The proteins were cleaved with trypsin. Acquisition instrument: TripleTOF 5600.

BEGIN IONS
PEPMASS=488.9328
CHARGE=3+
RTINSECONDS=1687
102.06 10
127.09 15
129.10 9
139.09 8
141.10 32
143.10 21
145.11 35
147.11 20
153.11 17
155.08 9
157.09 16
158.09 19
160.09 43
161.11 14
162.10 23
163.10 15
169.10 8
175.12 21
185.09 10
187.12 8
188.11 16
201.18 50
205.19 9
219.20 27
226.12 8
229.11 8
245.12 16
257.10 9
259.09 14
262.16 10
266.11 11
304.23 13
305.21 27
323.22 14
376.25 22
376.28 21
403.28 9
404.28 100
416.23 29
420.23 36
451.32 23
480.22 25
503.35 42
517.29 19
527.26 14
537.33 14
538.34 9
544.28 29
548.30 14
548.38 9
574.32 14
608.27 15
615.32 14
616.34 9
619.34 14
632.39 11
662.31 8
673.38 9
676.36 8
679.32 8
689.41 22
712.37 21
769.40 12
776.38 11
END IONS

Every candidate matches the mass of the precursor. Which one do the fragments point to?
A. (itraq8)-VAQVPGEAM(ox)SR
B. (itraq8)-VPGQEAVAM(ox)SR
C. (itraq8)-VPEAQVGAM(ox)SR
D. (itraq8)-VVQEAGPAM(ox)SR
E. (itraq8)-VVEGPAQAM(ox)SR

E fits best.

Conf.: 0.99
Assigned peaks:
102.06 Imm-E
175.12 y1
245.12 y2-17
305.21 whole tag
376.28 a1
404.28 b1
416.23 y4-64
480.22 y4
503.35 b2
544.28 y5-64
615.32 y6-64
632.39 b3
662.31 y6-17
679.32 y6
689.41 b4
712.37 y7-64
769.40 y8-64
776.38 y7